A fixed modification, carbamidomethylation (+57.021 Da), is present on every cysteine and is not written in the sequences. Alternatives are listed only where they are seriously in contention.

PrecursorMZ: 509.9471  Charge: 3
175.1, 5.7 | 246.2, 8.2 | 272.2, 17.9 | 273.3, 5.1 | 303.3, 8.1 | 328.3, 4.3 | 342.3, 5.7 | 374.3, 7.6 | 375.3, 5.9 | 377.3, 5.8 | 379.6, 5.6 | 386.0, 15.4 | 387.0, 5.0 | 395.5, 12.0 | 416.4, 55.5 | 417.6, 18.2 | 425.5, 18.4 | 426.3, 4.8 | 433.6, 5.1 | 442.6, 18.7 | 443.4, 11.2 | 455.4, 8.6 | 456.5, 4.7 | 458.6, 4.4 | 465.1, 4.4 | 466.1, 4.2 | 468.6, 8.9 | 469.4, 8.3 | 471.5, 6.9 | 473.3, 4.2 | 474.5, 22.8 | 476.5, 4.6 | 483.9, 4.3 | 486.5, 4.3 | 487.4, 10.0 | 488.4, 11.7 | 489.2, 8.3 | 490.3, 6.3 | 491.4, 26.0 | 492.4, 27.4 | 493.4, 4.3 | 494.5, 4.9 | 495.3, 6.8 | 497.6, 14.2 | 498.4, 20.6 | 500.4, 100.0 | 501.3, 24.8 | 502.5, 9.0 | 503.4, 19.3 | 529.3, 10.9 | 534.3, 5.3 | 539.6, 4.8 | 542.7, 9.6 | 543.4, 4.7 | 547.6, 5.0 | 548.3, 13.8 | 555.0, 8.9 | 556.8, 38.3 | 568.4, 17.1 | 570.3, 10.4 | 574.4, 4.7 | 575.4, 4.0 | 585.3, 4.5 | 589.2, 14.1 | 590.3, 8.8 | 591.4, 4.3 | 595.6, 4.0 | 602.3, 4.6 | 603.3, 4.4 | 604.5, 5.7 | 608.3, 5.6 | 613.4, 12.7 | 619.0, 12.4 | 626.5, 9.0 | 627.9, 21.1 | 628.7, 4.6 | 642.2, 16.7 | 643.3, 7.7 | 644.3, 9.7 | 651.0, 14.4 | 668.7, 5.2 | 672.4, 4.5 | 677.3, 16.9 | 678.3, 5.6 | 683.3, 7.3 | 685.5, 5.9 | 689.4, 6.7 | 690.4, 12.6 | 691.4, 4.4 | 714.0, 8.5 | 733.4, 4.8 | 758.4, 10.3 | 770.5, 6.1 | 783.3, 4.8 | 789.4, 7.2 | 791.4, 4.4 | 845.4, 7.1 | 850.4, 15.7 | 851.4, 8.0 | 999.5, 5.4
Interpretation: KANQQLSNDILQR (very strong)
Modifications: none; Formula: C63H110N22O22; Precursor error: +1.9 ppm; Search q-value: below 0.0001; Neutral mass: 1526.819 Da
Annotated peaks:
mz,ion
175.1,y1
303.3,y2
342.3,b6^2+
386.0,b7^2+
416.4,y3
442.6,b8^2+
491.4,b9-18^2+
500.4,b9^2+
529.3,y4
556.8,b10^2+
570.3,b5
613.4,b11^2+
644.3,y5
677.3,b12^2+
683.3,b6
758.4,y6
770.5,b7
845.4,y7
999.5,b9

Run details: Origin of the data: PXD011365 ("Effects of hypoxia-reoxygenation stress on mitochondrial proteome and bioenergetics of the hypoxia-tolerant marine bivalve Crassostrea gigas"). Taxon: Magallana gigas. Conditions of this sample: material: gill mitochondria; extract: phosphoprotein-enriched mitochondrial proteins. The proteins were cleaved with trypsin. Fragment tolerance: 0.5 m/z.